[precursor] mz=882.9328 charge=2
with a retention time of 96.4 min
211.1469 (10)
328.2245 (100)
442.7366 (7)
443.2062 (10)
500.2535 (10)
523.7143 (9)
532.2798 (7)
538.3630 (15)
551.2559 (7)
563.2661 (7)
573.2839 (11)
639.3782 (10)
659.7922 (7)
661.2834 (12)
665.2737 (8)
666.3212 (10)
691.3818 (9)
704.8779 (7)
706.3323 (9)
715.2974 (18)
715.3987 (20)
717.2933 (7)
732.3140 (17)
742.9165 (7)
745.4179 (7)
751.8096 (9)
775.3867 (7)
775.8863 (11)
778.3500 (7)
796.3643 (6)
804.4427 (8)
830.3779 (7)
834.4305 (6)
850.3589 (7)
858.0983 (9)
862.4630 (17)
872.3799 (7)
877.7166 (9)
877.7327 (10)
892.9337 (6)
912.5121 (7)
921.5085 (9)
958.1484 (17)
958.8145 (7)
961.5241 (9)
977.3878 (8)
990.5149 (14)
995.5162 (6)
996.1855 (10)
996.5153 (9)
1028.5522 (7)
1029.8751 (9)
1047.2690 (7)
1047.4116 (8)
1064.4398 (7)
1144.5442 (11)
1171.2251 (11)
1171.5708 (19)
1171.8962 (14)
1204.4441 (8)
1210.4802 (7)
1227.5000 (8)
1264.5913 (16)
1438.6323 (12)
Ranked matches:
1) NMC(pam)GLAAC(pam)ASYPIPLV (high)
Modifications: propionamide on C3 and propionamide on C8 | Molecular formula: C77H125N19O22S3 | Theoretical neutral mass: 1763.8409 Da | Explained intensity: 27% | Cleavages seen: 5 of 15 | Protein match: Pro-cathepsin H (CTSH, P09668) | Residues: 320-335 | Observed mass: 1763.851 Da | Residues the ladder does not order: N1-A6, C8-S10, P12-I13, P14-V16
Peak annotations: 328.2245 -> y(3), 538.3630 -> y(5), 661.2834 -> b(6), 715.2974 -> b(7)-NH3, 732.3140 -> b(7), 1047.4116 -> b(10)-NH3, 1064.4398 -> b(10), 1210.4802 -> b(11)-NH3, 1227.5000 -> b(11)

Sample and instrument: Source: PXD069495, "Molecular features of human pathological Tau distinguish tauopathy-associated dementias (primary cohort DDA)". Sample source (organism): Homo sapiens. Recorded for this sample: material: cerebral cortex; clinical group: Alzheimer disease; extract: sarkosyl-insoluble fraction. enzyme=trypsin. Instrument: timsTOF Pro.